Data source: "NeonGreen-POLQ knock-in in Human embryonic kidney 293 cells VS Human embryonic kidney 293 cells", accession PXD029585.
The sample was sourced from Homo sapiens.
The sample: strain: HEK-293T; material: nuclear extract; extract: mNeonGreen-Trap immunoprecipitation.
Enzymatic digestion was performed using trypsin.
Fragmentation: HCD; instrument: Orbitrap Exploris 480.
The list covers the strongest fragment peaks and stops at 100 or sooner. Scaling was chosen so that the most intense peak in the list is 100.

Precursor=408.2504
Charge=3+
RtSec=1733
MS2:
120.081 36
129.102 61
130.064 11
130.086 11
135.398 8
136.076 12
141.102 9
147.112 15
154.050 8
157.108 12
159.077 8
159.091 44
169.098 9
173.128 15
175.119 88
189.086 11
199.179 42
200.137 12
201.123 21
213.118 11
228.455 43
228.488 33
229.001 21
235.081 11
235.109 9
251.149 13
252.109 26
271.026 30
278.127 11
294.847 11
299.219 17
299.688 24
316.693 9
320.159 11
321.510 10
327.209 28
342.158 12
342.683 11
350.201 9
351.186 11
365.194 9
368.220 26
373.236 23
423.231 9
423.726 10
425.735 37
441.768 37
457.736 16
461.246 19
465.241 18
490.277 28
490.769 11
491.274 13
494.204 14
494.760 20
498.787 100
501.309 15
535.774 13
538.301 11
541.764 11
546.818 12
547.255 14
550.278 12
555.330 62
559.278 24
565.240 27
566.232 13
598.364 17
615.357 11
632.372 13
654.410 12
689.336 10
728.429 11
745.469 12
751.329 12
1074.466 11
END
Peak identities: 175.119 (y1), 632.372 (y5), 316.693 (y5++), 745.469 (y6), 373.236 (y6++), 441.768 (y7++), 294.847 (y7+++), 498.787 (y8++), 555.330 (y9++), 157.108 (y1-H2O), 615.357 (y5-NH3), 728.429 (y6-NH3), 490.277 (y8-NH3++), 546.818 (y9-NH3++), 461.246 (b4-NH3), 199.179 (a2), 365.194 (internal LNH)
Proposed sequence: ILNHLSTLRR
Confidence: near certain, 99%
Molecular formula: C53H95N19O14
Monoisotopic mass: 1221.7306 Da
Precursor mass error: -1.0 ppm
Matched intensity: 33%
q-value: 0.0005
Organism: Homo sapiens
Measured neutral mass: 1221.729 Da
Stretches of unproven order: S6-R9